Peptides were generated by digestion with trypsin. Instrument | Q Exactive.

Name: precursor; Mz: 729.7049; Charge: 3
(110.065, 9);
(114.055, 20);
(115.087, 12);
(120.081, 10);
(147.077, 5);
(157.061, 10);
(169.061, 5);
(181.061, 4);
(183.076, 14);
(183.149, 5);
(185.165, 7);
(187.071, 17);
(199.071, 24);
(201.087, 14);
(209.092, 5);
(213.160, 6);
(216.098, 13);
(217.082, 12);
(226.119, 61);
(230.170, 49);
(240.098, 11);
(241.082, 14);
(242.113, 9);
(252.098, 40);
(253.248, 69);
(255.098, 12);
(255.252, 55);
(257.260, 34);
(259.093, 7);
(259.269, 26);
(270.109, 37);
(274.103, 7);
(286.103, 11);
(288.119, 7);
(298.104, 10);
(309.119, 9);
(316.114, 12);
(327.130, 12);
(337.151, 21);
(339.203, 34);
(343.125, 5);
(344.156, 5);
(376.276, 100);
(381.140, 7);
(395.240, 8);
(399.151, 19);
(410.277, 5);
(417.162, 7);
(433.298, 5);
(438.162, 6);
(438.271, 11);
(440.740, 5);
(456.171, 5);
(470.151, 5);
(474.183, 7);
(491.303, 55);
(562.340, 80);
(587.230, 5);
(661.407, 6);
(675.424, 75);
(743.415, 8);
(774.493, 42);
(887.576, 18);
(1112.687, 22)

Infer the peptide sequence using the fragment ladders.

The precursor m/z of 729.7049 at charge 3+ translates to a neutral mass of 2186.093 Da.

y ions: C-terminus first, starting mass water plus a proton (19.018):
y1 376.276: +357.258 = K(+229.16)
y2 491.303: +115.027 = D
y3 562.340: +71.037 = A
y4 675.424: +113.084 = L/I
y5 774.493: +99.069 = V
y6 887.576: +113.083 = L/I
y8 1112.687: +225.111 = a gap that fits P + Q (order open)
From: last y ion; to: whole peptide (MH+); difference: 1074.41 = a stretch of undetermined residues

b ladder from the N-terminus, baseline proton = 1.007:
b1 114.055: +113.048 = A with the terminal +42.01
b2 201.087: +87.032 = S
b3 288.119: +87.032 = S
b4 417.162: +129.043 = E
b5 474.183: +57.021 = G

Between the cleavages of b 474.183 and y 1112.687, by the precursor mass: 601.24 = a stretch of undetermined residues

Together the steps give [Acetyl]-ASSEG{601.24}{225.111}LVLADK[TMT6plex], with each open stretch written as its mass. Read L as L or I.

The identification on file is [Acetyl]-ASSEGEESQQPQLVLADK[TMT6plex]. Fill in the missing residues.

601.24 Da is EESQQ, whose residues add up to 601.234.
225.111 Da is PQ, whose residues add up to 225.111.
Its calculated mass is 2186.091 Da, and the precursor gives 2186.093.

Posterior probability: 99%
Ion assignments:
m/z 376.276: y1 +K[TMT6plex]
m/z 491.303: y2 +D
m/z 562.340: y3 +A
m/z 675.424: y4 +L
m/z 774.493: y5 +V
m/z 887.576: y6 +L
m/z 1112.687: y8 +PQ
m/z 114.055: b1 +[Acetyl]-A
m/z 201.087: b2 +S
m/z 288.119: b3 +S
m/z 417.162: b4 +E
m/z 474.183: b5 +G
m/z 183.076: b2-H2O
m/z 270.109: b3-H2O
m/z 399.151: b4-H2O
m/z 456.171: b5-H2O
m/z 169.061: int EG-H2O
m/z 185.165: int LV-CO
m/z 187.071: int EG
m/z 199.071: int SE-H2O
m/z 213.160: int LV
m/z 216.098: int SQ
m/z 217.082: int SE
m/z 226.119: int QP
m/z 241.082: int EE-H2O
m/z 259.093: int EE
m/z 274.103: int SEG
m/z 298.104: int EGE-H2O
m/z 316.114: int EGE
m/z 339.203: int PQL
m/z 344.156: int SQQ
m/z 438.271: int PQLV
m/z 230.170: cleaved tag